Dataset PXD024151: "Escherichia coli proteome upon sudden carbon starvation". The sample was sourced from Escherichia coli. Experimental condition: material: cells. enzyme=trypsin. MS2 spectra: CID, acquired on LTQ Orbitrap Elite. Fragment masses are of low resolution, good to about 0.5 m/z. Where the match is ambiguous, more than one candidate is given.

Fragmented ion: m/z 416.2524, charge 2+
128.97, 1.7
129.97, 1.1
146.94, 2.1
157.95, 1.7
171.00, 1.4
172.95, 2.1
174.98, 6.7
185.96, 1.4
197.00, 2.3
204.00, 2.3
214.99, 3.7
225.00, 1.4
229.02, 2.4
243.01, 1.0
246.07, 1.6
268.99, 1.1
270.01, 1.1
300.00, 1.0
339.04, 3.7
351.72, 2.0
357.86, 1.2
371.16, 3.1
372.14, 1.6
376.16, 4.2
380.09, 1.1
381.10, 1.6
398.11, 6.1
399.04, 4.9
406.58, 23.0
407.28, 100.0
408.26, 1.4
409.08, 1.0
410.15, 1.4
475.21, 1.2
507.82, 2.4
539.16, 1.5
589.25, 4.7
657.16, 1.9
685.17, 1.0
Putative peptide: EINVTKK (prob. 0.99)
Molecular formula: C36H66N10O12
Explained intensity: 59%
Bonds covered: 4 of 6
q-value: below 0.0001
Protein match: ATP-dependent zinc metalloprotease FtsH (ftsH, Q8X9L0)
Location: 55-61
Peaks accounted for:
146.94  y1
376.16  y3
589.25  y5
351.72  y6(2+)
339.04  b3-H2O
214.99  a2
407.28  precursor-H2O(2+)